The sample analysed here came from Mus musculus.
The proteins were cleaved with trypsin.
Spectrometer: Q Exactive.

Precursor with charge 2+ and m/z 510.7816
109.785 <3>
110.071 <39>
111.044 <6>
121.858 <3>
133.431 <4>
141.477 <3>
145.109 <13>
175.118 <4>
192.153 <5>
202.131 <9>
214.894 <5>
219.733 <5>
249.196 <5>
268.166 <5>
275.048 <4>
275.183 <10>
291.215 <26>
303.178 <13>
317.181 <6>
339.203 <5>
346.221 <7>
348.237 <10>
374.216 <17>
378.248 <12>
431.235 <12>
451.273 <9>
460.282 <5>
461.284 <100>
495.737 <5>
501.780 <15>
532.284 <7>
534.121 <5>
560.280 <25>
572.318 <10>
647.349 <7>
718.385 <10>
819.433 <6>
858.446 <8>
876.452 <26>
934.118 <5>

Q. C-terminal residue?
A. Lysine (K)

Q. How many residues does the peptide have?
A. Peptide length = 8 residues.

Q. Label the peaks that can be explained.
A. 291.22 -> y1 +K(itraq4), 348.24 -> y2 +G, 461.28 -> y3 +P(ox), 647.35 -> y5 +GE, 718.39 -> y6 +A, 819.43 -> y7 +T, 202.13 -> b1 +(itraq4)-G, 303.18 -> b2 +T, 374.22 -> b3 +A, 431.24 -> b4 +G, 560.28 -> b5 +E, 572.32 -> y4-H2O, 275.18 -> a2, 346.22 -> a3, 532.28 -> a5, 501.78 -> precursor-H2O^2, 145.11 -> whole tag

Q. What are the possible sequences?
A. (itraq4)-GTAGEP(ox)GK(itraq4) (prob. 90%)

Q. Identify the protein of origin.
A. Collagen alpha-1(I) chain (Col1a1, P11087), residues 576 to 583.

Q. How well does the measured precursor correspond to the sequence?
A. Calculated m/z: 510.7818; error: -0.5 ppm.